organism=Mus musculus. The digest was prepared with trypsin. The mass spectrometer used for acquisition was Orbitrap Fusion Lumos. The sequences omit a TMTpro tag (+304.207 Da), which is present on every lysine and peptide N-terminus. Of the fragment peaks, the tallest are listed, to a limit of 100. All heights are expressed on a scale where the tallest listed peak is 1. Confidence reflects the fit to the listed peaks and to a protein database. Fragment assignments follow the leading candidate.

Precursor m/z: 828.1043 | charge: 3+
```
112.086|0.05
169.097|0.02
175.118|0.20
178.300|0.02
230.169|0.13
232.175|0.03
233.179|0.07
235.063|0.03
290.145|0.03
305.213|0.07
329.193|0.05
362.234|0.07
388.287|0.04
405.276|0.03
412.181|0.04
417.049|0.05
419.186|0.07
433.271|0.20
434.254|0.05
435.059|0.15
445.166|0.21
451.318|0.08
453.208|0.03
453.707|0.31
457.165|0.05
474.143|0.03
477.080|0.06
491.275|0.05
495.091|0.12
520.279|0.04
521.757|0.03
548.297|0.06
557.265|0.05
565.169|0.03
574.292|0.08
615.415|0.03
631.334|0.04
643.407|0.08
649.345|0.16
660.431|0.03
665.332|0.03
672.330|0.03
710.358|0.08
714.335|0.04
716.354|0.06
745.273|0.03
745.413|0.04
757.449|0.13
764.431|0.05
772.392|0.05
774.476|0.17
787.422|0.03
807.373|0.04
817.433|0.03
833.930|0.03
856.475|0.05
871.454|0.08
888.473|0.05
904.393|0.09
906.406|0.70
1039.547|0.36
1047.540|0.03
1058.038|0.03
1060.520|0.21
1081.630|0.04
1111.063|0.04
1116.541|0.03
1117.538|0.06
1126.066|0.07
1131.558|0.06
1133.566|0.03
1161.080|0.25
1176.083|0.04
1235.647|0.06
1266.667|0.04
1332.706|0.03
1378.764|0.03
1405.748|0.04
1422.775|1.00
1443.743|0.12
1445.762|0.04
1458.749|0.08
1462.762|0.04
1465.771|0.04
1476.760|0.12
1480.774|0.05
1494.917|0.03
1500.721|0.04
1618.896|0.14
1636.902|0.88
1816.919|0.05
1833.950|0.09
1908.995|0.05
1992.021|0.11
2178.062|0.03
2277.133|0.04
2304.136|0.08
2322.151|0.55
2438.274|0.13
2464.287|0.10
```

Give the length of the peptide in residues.
The peptide is 23 residues long.

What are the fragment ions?
y1+: 175.118
y5+: 574.292
y7+: 772.392
y10+: 1039.547
y10++: 520.279
y14+: 1422.775
y19+: 1833.950
y21+: 1992.021
b1+: 362.234
b2+: 491.275
b3+: 548.297
b4+: 649.345
b6+: 817.433
b7+: 888.473
b9+: 1060.520
b10+: 1117.538
b13+: 1443.743
b18+: 1908.995
y5-NH3+: 557.265
y12-NH3+: 1235.647
y14-NH3+: 1405.748
y19-NH3+: 1816.919
b4-H2O+: 631.334
int PAAGD: 412.181
R-NH3 immonium: 112.086
tag ion: 305.213

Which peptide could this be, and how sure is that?
GEGTPAAGDGLGRPLGPTPSQSR (99%)

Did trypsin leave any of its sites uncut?
Missed sites: 0.

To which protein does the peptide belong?
Solute carrier family 12 member 2 (Slc12a2, P55012), residues 55 to 77.

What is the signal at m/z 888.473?
Ion: b7+. m/z: 888.473. Corresponds to the first 7 residues (GEGTPAA), charge 1+.

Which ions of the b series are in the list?
b1, b2, b3, b4, b6, b7, b9, b10, b13 and b18.